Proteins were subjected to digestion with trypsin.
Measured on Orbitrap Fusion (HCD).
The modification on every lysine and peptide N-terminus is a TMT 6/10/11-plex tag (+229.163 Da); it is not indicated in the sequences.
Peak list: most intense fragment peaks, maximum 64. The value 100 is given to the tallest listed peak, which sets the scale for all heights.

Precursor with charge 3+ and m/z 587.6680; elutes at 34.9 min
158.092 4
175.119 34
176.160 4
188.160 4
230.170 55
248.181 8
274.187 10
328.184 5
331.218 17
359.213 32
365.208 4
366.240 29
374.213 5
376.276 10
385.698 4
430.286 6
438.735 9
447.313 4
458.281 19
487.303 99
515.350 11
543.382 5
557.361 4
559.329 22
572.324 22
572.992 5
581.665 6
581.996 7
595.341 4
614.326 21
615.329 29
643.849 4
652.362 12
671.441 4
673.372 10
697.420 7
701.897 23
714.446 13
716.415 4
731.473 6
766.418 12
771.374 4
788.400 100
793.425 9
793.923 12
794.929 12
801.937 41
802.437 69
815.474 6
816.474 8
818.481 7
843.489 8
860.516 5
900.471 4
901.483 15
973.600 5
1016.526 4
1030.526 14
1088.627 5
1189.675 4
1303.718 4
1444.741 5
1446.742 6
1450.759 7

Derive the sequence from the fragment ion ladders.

The uncharged mass of the precursor at m/z 587.6680 (3+) is 1759.982 Da.

y ladder as read from the C-terminus, with water plus a proton (19.018) as the base:
y1 175.119: +156.101 = R
y(n) 731.473: +556.354 = an open gap
y(n) 860.516: +129.043 = E
y(n) 973.600: +113.084 = L/I
y(n) 1088.627: +115.027 = D
y(n) 1189.675: +101.048 = T
y(n) 1303.718: +114.043 = N
From the final y ion to the full peptide (MH+): 457.27 = a gap that may be D + L/I, or E + V, or M + P, after taking off the terminal +229.16 (this step gives no order)

b-ion ladder, read starting at the N-terminus, from a single proton (1.007):
b1 359.213: +358.206 = E with the terminal +229.16
b2 458.281: +99.068 = V
b3 572.324: +114.043 = N
b4 673.372: +101.048 = T
b5 788.400: +115.028 = D
b6 901.483: +113.083 = L/I
b7 1030.526: +129.043 = E

So far the sequence reads EVNTDLE{556.354}R, with masses in place of the unread parts. Any L could be I.

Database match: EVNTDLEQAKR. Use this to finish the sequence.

556.354 = QAK(tmt) (calculated 556.354)
Calculated mass 1759.983 Da; observed 1759.982 Da.

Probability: 0.99
What each peak is:
mz,ion
788.400,b(5)
487.303,y(6)^2
230.170,whole tag
175.119,y(1)
359.213,b(1)
366.240,y(4)^2
701.897,y(10)^2
572.324,b(3)
458.281,b(2)
331.218,a(1)
901.483,b(6)
1030.526,b(7)
714.446,y(4)-NH3
652.362,y(9)^2
515.350,y(2)-NH3
673.372,b(4)
843.489,y(5)-NH3
581.996,p-NH3^3
581.665,p-H2O^3
430.286,a(2)
731.473,y(4)
860.516,y(5)
973.600,y(6)
1088.627,y(7)
158.092,y(1)-NH3
1303.718,y(9)
557.361,internal-QAK
643.849,y(9)-NH3^2
595.341,y(8)^2
771.374,b(5)-NH3
1189.675,y(8)